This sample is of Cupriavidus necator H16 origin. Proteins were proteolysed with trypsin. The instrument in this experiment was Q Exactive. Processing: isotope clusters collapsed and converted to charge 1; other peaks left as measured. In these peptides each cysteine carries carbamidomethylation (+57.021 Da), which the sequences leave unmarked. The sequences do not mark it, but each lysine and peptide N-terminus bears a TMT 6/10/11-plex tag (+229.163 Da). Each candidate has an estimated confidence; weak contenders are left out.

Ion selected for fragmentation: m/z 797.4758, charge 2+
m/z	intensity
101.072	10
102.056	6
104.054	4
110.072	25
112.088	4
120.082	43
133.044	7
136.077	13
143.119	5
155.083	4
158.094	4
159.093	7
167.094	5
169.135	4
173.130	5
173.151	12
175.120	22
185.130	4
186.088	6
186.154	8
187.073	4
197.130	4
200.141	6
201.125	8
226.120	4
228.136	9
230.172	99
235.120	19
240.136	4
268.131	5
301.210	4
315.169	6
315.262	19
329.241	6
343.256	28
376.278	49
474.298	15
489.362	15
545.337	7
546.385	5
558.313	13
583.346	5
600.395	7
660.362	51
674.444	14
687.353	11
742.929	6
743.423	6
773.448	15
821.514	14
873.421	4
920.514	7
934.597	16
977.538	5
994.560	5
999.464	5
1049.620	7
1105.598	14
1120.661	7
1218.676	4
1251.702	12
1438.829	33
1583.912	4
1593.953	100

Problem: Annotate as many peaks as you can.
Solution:
101.072,imm Q
104.054,imm M
120.082,imm F
158.094,internal GQ-28
186.088,internal GQ
187.073,internal AD
230.172,cleaved tag
315.262,a(1)
343.256,b(1)
376.278,y(1)
474.298,b(2)
489.362,y(2)
545.337,b(3)
600.395,y(3)-17
660.362,b(4)
674.444,y(4)
773.448,b(5)
821.514,y(5)
920.514,b(6)
934.597,y(6)
977.538,b(7)
1049.620,y(7)
1105.598,b(8)
1120.661,y(8)
1218.676,b(9)
1251.702,y(9)
1593.953,prec

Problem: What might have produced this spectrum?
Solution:
1) LMADIFGQIK	99%

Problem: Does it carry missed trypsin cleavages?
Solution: Count: 0.

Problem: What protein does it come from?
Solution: C-terminal processing peptidase-3, periplasmic (ctp, Q0KET9), residues 43 to 52.

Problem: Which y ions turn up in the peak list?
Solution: y1, y2, y4, y5, y6, y7, y8 and y9.

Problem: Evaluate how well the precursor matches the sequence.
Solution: We calculate m/z 797.4756, so the error is +0.3 ppm.